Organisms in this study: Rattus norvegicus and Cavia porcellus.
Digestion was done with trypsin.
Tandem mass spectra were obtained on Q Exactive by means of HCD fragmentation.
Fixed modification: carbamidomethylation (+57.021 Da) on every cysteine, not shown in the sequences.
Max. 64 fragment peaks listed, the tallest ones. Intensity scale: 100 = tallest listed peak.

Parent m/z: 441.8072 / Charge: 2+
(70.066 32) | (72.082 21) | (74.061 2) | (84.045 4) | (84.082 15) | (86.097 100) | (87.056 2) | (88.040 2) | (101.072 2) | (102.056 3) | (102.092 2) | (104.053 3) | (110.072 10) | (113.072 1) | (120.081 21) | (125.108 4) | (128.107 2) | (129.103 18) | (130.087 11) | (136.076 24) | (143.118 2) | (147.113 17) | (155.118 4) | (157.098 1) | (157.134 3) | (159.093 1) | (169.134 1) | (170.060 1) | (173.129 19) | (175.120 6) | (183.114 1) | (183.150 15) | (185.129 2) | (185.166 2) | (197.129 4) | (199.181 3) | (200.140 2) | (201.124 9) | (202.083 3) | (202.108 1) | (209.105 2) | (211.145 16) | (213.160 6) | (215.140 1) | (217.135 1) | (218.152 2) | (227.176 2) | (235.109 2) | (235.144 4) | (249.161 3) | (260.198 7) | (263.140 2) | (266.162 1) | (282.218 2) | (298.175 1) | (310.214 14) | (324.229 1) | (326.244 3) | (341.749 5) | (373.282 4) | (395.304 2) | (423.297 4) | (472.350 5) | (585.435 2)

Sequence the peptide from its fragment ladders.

Neutral precursor mass: 881.600 Da, from m/z 441.8072 at charge 2+.

y series, read from the C-terminus, beginning at water plus a proton (19.018):
y1 147.113: +128.095 = K
y2 260.198: +113.085 = L/I
y3 373.282: +113.084 = L/I
y4 472.350: +99.068 = V
y5 585.435: +113.085 = L/I
Remainder from the last y ion to MH+: 297.17 = an unresolved gap

b ions read from the N-terminal end; the starting point is a proton (1.007):
b2 201.124: +200.117 = a gap that could be L/I + S, or T + V
b3 298.175: +97.051 = P

From these steps alone: {200.117}PLVLLK. Any L could be I.

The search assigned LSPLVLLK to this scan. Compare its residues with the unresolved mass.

Gap 200.117 -> LS (200.116)
Peptide mass: 881.595 Da (calculated).

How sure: confident
Assignments: {"147.113": "y1", "260.198": "y2", "373.282": "y3", "472.350": "y4", "585.435": "y5", "341.749": "y6++", "201.124": "b2", "298.175": "b3", "129.103": "y1-H2O", "130.087": "y1-NH3", "183.114": "b2-H2O", "173.129": "a2", "183.150": "int(PL-CO)", "185.166": "int(LV-CO)", "199.181": "int(LL-CO)", "211.145": "int(PL)", "213.160": "int(LV)", "227.176": "int(LL)", "310.214": "int(PLV)", "326.244": "int(LVL)", "423.297": "int(PLVL)", "70.066": "immonium P", "72.082": "immonium V", "84.082": "immonium K-NH3", "86.097": "immonium L/I"}